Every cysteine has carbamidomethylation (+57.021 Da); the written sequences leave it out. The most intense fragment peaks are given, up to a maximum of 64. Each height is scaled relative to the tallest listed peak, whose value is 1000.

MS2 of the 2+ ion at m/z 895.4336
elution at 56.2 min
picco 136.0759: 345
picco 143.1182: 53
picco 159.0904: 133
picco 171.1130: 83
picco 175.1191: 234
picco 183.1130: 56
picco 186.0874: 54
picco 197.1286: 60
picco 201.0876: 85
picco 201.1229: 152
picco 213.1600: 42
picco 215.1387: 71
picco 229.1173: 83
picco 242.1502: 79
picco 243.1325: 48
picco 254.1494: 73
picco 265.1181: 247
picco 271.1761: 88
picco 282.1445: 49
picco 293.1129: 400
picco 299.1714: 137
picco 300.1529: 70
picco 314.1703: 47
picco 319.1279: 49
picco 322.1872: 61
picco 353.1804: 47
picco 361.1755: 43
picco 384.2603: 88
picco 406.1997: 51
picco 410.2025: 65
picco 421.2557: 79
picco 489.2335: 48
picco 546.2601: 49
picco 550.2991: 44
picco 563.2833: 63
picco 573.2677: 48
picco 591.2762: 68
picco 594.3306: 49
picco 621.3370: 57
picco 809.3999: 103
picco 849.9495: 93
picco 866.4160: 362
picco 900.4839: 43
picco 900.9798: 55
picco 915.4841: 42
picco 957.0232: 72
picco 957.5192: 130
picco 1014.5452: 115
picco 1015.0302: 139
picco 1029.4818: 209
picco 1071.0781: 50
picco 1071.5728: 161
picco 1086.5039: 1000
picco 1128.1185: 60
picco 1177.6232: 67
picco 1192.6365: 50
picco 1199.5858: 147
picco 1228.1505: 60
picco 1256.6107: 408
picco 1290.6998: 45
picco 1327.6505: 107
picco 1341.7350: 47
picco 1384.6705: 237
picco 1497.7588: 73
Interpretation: YELGAGIGYGGMAEVFR (0.99)
Modifications: none | Formula: C81H120N20O24S | Calculated mass: 1788.8505 Da | Cleavages seen: 14 of 16 | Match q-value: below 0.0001 | Measured neutral mass: 1788.853 Da | Residues the ladder does not order: Y1-E2, G11-M12
Interpreted peaks: 175.1191 -> y(1), 322.1872 -> y(2), 421.2557 -> y(3), 550.2991 -> y(4), 621.3370 -> y(5), 809.3999 -> y(7), 866.4160 -> y(8), 1029.4818 -> y(9), 1086.5039 -> y(10), 1199.5858 -> y(11), 1256.6107 -> y(12), 1327.6505 -> y(13), 1384.6705 -> y(14), 1497.7588 -> y(15), 293.1129 -> b(2), 406.1997 -> b(3), 591.2762 -> b(6), 573.2677 -> b(6)-H2O, 265.1181 -> a(2), 563.2833 -> a(6), 143.1182 -> LG-CO internal, 171.1130 -> LG internal, 186.0874 -> GAG internal, 201.0876 -> AE internal, 201.1229 -> EV-CO internal, 215.1387 -> EL-CO internal, 229.1173 -> EV internal, 242.1502 -> LGA internal, 243.1325 -> EL internal, 282.1445 -> ELG-H2O internal, 299.1714 -> LGAG internal, 300.1529 -> ELG internal, 136.0759 -> imm(Y)

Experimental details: Sample from Frankia alni ACN14a. Experimental condition: strain: ACN14a. The sample was digested using trypsin. Mass spectrometer used: Q Exactive.